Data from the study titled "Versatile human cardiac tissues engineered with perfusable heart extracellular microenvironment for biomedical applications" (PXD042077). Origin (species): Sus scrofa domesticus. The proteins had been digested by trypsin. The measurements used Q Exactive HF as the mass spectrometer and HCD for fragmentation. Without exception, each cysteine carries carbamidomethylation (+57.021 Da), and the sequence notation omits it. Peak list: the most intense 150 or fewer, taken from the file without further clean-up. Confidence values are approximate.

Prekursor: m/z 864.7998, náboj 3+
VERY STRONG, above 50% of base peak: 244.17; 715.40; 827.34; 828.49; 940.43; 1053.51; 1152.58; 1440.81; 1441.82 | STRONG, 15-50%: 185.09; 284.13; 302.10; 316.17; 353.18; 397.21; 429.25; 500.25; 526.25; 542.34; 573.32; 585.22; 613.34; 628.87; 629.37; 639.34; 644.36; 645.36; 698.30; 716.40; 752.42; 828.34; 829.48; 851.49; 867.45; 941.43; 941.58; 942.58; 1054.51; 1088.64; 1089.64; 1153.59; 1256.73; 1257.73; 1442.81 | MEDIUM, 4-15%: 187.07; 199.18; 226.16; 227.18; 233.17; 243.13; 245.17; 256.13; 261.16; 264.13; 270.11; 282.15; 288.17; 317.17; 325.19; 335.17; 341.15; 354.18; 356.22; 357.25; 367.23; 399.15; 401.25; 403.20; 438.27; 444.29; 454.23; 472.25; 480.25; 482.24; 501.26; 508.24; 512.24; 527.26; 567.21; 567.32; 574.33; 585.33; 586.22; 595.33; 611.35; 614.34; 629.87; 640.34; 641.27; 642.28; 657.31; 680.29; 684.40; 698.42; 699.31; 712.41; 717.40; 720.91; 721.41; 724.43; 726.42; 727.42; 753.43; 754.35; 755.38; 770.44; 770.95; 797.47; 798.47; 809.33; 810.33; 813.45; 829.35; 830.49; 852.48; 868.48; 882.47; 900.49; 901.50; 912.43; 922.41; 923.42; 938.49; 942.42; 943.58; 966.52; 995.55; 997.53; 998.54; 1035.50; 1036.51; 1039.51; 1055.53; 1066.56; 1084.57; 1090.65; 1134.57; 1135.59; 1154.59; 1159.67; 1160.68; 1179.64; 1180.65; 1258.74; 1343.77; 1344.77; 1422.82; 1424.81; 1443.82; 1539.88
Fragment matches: 185.09 int. PS | 187.07 b2 | 199.18 int. LI-CO | 226.16 y2-H2O | 227.18 int. LI | 233.17 int. FI-CO | 243.13 int. EL | 244.17 y2 | 245.17 y2 13C | 256.13 int. SPA | 261.16 int. FI | 264.13 int. PSP-H2O | 270.11 int. DPG | 282.15 int. PSP | 284.13 int. ADP | 302.10 b3 | 316.17 int. PAF | 317.17 int. PAF 13C | 341.15 int. ADPG | 353.18 int. PSPA | 354.18 int. PSPA 13C | 356.22 int. LEL | 357.25 y3 | 397.21 int. PGEL | 399.15 b4 | 403.20 int. SPAF | 429.25 int. PAFI | 444.29 y4 | 500.25 int. PSPAF | 526.25 int. PGELE | 527.26 int. PGELE 13C | 542.34 int. PAFIL | 567.21 b6-H2O | 573.32 y5 | 574.33 y5 13C | 585.22 b6 | 586.22 b6 13C | 613.34 int. PSPAFI | 614.34 int. PSPAFI 13C | 628.87 y12++ | 629.37 y12++ 13C | 629.87 y12++ 13C2 | 639.34 int. PGELEL | 640.34 int. PGELEL 13C | 644.36 y6 | 645.36 y6 13C | 680.29 b7-H2O | 698.30 b7 | 699.31 b7 13C | 715.40 y7 | 716.40 y7 13C | 720.91 y14++ | 721.41 y14++ 13C | 770.44 y15++ | 809.33 b8-H2O | 810.33 b8-H2O 13C | 827.34 b8 | 828.34 b8 13C | 828.49 y8 | 829.35 b8 13C2 | 829.48 y8 13C | 830.49 y8 13C2 | 912.43 a9 | 922.41 b9-H2O | 923.42 b9-H2O 13C | 940.43 b9 | 941.43 b9 13C | 941.58 y9 | 942.42 b9 13C2 | 942.58 y9 13C | 1035.50 b10-H2O | 1036.51 b10-H2O 13C | 1053.51 b10 | 1054.51 b10 13C | 1055.53 b10 13C2 | 1088.64 y10 | 1089.64 y10 13C | 1090.65 y10 13C2 | 1134.57 b11-H2O | 1135.59 b11-H2O 13C | 1152.58 b11 | 1153.59 b11 13C | 1154.59 b11 13C2 | 1159.67 y11 | 1160.68 y11 13C | 1256.73 y12 | 1257.73 y12 13C | 1258.74 y12 13C2 | 1343.77 y13 | 1344.77 y13 13C | 1440.81 y14 | 1441.82 y14 13C | 1442.81 y14 13C2 | 1443.82 y14 13C3 | 1539.88 y15
Peptide matches: {"N[Deamidated]ADPGELELIVPSPAFILAAESLPK": "98%"}
Chemical formula: C119H190N26O38 | Monoisotopic mass: 2591.3734 Da | Intensity explained: 81% | Bonds covered: 21 of 24 | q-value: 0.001 | Neutral mass: 2591.378 Da | Order taken from the database: N1-A2, G5-E6, P24-K25